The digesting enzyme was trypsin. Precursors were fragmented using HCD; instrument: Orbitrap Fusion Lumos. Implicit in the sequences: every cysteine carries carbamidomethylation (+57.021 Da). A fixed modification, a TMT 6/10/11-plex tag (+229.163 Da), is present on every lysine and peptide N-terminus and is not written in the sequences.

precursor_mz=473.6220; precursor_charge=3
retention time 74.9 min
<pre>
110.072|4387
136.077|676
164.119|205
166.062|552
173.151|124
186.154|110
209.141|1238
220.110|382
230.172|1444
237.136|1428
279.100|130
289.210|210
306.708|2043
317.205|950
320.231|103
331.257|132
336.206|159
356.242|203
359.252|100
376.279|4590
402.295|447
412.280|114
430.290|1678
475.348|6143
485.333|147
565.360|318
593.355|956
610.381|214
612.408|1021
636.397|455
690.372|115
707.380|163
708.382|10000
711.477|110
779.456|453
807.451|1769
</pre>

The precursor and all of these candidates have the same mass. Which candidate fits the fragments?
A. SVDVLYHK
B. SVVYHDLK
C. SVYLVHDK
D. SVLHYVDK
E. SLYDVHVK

E.

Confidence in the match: almost certain, 99%
Explained peaks: y1 +K 376.279; y2 +V 475.348; y3 +H 612.408; y3²⁺ 306.708; y4 +V 711.477; y4²⁺ 356.242; b1 +S 317.205; b2 +L 430.290; b3 +Y 593.355; b4 +D 708.382; b5 +V 807.451; y1-NH3 359.252; b2-H2O 412.280; b4-H2O 690.372; a1 289.210; a2 402.295; a3 565.360; a5 779.456; int. VH-CO 209.141; int. VH 237.136; int. YD 279.100; int. VHV 336.206; imm H 110.072; imm Y 136.077; intact tag 230.172